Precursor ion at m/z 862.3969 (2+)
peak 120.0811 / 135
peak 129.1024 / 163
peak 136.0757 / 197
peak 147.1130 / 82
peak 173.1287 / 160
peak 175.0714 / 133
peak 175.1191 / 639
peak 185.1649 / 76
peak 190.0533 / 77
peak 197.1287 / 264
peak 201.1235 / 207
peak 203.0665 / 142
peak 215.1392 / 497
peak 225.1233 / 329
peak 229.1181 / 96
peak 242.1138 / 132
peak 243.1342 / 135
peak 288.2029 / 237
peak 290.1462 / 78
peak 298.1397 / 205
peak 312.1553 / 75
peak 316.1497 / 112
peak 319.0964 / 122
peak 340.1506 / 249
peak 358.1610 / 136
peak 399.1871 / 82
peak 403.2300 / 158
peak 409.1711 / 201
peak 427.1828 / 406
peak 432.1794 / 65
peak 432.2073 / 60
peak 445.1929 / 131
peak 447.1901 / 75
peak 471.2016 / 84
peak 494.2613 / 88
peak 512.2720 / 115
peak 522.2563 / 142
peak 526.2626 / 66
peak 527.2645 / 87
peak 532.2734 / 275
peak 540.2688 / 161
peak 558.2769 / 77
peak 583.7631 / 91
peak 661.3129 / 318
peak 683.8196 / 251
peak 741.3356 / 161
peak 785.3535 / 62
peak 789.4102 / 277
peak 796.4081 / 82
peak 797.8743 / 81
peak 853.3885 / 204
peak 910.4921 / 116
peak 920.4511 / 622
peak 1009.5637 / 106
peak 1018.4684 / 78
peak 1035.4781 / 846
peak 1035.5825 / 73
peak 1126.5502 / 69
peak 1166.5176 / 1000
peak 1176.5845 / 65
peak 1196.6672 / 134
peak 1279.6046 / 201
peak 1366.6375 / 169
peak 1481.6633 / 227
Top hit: ELDSLMDMKEELDR
Estimated probability: 0.99
Alternative assignments: -
Modified residues: none | Monoisotopic mass: 1722.7804 Da | Precursor error: -0.7 ppm | Intensity explained: 73% | Backbone bonds with an ion: 13 of 13 | Protein match: Myosin-9 (LOC127357124, A0A8C4IEE6) | Position in protein: 1492-1505 | Protein's organism: Dicentrarchus labrax | Precursor neutral mass: 1722.779 Da | Order not fixed by the main ion series: none
Matched peaks:
y_1: 175.1191
y_2: 290.1462
y_3: 403.2300
y_4: 532.2734
y_5: 661.3129
y_6: 789.4102
y_7: 920.4511
y_8: 1035.4781
y_9: 1166.5176
y_9^2: 583.7631
y_10: 1279.6046
y_11: 1366.6375
y_11^2: 683.8196
y_12: 1481.6633
y_12^2: 741.3356
y_13^2: 797.8743
b_2: 243.1342
b_3: 358.1610
b_4: 445.1929
b_5: 558.2769
b_2-H2O: 225.1233
b_3-H2O: 340.1506
b_4-H2O: 427.1828
b_5-H2O: 540.2688
a_2: 215.1392
prec-H2O^2: 853.3885
int(SL-CO): 173.1287
int(DS-CO): 175.0714
int(SL): 201.1235
int(DS): 203.0665
int(LD): 229.1181
int(LDS-H2O): 298.1397
int(LDS): 316.1497
int(DSLM): 447.1901

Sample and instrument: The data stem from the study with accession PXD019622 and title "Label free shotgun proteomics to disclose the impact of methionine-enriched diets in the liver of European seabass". Origin (species): Dicentrarchus labrax. Sample details: material: liver; time: 85 days of feeding. Protease: trypsin. Tandem mass spectra were obtained on Q Exactive.